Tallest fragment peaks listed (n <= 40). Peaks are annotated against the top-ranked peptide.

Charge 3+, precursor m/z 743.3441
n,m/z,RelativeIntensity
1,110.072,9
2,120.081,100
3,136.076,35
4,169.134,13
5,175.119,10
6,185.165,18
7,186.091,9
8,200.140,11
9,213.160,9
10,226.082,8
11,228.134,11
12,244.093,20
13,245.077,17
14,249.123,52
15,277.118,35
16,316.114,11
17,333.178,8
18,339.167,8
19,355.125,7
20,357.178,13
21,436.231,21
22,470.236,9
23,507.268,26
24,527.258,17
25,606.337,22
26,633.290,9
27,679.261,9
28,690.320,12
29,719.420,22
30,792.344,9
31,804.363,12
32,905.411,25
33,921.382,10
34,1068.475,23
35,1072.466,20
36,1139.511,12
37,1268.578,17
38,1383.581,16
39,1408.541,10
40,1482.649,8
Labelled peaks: y3 +ADK 333.18, y4 +H 470.24, y5 +G 527.26, y6 +Y 690.32, y7 +N 804.36, y8 +T 905.41, y9 +Y 1068.48, y10 +A 1139.51, y12 +DE 1383.58, y13 +V 1482.65, b2 +FE 277.12, b5 +ENI 633.29, a2 249.12, LV-CO internal 185.17, NI-CO internal 200.14, LV internal 213.16, EN-H2O internal 226.08, NI internal 228.13, EN internal 244.09, DE internal 245.08, DEA internal 316.11, ENI-H2O internal 339.17, ENI internal 357.18, Imm-H 110.07, Imm-F 120.08, Imm-Y 136.08
Best candidate: FEENILVDEAYTNYGHADK
Chance of being right: 0.99
Competing matches: none
Modifications: none | Monoisotopic mass: 2227.0069 Da | Precursor mass error: +1.6 ppm | Matched intensity: 71% | Bond coverage: 12 of 18

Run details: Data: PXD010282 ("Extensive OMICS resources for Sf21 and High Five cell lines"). Species in the dataset: Spodoptera frugiperda and Trichoplusia ni. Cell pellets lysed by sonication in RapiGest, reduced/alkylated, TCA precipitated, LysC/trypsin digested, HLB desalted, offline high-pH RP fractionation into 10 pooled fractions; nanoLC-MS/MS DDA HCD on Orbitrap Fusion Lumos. Experimental condition: strain: Sf21; material: cells; extract: tryptic peptides, high pH reversed-phase prefractionated; method: MaxQuant Andromeda peak list, HCD FTMS. Digestion enzyme: trypsin. The software merged each recognised isotope cluster into one peak at charge 1.